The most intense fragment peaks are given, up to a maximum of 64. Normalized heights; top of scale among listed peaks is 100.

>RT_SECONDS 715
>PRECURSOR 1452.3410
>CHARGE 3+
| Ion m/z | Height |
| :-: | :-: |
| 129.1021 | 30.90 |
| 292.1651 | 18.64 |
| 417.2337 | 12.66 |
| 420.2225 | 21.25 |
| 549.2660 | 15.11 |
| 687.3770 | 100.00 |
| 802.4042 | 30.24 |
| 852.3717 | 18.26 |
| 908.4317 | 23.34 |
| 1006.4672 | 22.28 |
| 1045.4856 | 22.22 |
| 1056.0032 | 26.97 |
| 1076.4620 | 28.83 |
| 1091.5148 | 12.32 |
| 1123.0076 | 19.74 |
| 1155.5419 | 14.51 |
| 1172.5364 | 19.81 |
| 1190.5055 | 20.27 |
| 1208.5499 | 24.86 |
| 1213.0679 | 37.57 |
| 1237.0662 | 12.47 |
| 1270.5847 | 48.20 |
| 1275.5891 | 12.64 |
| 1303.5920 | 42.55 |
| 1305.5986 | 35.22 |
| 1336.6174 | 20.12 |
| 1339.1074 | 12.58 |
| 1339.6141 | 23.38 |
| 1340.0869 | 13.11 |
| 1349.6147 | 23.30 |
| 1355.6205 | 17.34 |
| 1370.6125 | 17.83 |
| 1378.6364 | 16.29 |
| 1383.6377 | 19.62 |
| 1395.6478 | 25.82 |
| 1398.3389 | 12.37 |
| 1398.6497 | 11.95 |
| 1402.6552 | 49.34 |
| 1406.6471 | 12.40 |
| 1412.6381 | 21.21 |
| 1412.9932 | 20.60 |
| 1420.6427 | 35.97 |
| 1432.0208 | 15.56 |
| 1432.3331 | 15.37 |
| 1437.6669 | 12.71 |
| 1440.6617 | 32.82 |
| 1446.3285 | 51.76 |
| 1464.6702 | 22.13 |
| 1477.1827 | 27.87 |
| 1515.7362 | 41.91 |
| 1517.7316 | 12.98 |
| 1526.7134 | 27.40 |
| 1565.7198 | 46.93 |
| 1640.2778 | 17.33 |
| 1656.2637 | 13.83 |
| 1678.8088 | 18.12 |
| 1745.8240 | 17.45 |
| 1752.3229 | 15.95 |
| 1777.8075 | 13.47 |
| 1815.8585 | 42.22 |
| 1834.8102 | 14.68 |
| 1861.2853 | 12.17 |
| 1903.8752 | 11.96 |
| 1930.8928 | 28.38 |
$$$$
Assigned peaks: 292.17 = b_2, 417.23 = y_4, 420.22 = b_3, 549.27 = b_4, 687.38 = y_6, 802.40 = y_7, 852.37 = b_7, 908.43 = y_15(2+), 1006.47 = b_17(2+), 1045.49 = y_9, 1056.00 = b_18(2+), 1076.46 = b_9, 1091.51 = b_19(2+), 1123.01 = y_19(2+), 1155.54 = b_20(2+), 1172.54 = y_20(2+), 1190.51 = b_10, 1208.55 = y_10, 1213.07 = b_21(2+), 1237.07 = y_21(2+), 1270.58 = b_22(2+), 1275.59 = a_11, 1303.59 = b_11, 1305.60 = y_22(2+), 1336.62 = y_11, 1339.11 = b_23(2+), 1339.61 = b_23(2+) M+1, 1395.65 = b_24(2+), 1402.66 = b_12, 1420.64 = y_24(2+), 1437.67 = b_25-17(2+), 1446.33 = parent-18(3+), 1464.67 = y_12, 1477.18 = y_25(2+), 1515.74 = b_13, 1526.71 = y_26(2+), 1565.72 = y_13, 1640.28 = y_28(2+), 1678.81 = y_14, 1745.82 = b_15, 1752.32 = y_30(2+), 1815.86 = y_15, 1834.81 = b_31(2+), 1903.88 = y_33(2+), 1930.89 = y_16
Hits:
  YKQESSESHNIVITEHEVAQDDHLTQQYNEDRNPIST - confident, 99%
PTMs: none | Elemental formula: C183H280N54O70 | Theoretical neutral mass: 4354.0010 Da | Protein match: Semenogelin-2 (SEMG2, Q02383) | Protein positions: 546-582 | Protein's organism: Homo sapiens | Precursor neutral mass: 4354.001 Da

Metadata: Sample from Homo sapiens. Sample details: material: seminal plasma. Precursor fragmentation: HCD.